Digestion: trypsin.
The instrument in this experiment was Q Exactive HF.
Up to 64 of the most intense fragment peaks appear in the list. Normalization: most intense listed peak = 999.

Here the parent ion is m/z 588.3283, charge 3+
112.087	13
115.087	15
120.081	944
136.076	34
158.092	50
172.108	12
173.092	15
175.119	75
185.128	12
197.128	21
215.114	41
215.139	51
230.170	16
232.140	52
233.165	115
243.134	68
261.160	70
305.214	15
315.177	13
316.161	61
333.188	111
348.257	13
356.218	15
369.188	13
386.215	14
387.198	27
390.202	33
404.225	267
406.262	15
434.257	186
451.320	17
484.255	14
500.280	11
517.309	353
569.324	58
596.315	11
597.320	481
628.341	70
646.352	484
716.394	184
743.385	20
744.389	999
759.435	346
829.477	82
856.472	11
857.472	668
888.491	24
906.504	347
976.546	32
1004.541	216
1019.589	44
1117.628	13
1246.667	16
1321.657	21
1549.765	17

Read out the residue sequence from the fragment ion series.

The precursor at m/z 588.3283, charge 3+, has a neutral mass of 1761.963 Da.

y ions in order from the C-terminus, measured from water plus a proton (19.018):
y1 175.119: +156.101 = R
y2 232.140: +57.021 = G
y3 333.188: +101.048 = T
y4 404.225: +71.037 = A
y5 517.309: +113.084 = L/I
y6 646.352: +129.043 = E
y7 759.435: +113.083 = L/I
y8 906.504: +147.069 = F
y9 1019.589: +113.085 = L/I
MH+ minus the last y ion: 743.38 = a stretch of undetermined residues

b ladder from the N-terminus, baseline proton = 1.007:
b1 434.257: +433.250 = E with the terminal +304.21
b2 597.320: +163.063 = Y
b3 744.389: +147.069 = F
b4 857.472: +113.083 = L/I
b5 1004.541: +147.069 = F
b6 1117.628: +113.087 = L/I
b7 1246.667: +129.039 = E

Record: peptide [TMTpro]-EYFIFLELATGR, matched; mass 1761.963 Da, calculated. These steps cannot tell L from I.

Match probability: 99%
Assigned peaks:
* 744.389 = b3
* 120.081 = F immonium
* 857.472 = b4
* 646.352 = y6
* 597.320 = b2
* 517.309 = y5
* 906.504 = y8
* 759.435 = y7
* 404.225 = y4
* 1004.541 = b5
* 434.257 = b1
* 716.394 = a3
* 233.165 = internal FI-CO
* 333.188 = y3
* 829.477 = a4
* 175.119 = y1
* 628.341 = y6-H2O
* 261.160 = internal FI
* 243.134 = internal LE
* 316.161 = y3-NH3
* 569.324 = a2
* 232.140 = y2
* 215.139 = internal LE-CO
* 158.092 = y1-NH3
* 1019.589 = y9
* 215.114 = y2-NH3
* 136.076 = Y immonium
* 390.202 = internal FLE
* 976.546 = a5
* 387.198 = y4-NH3
* 888.491 = y8-H2O
* 1246.667 = b7
* 406.262 = a1
* 356.218 = internal LEL
* 305.214 = whole tag
* 173.092 = internal AT
* 386.215 = y4-H2O
* 112.087 = R-NH3 immonium
* 1117.628 = b6
* 315.177 = y3-H2O
* 185.128 = internal LA
* 500.280 = y5-NH3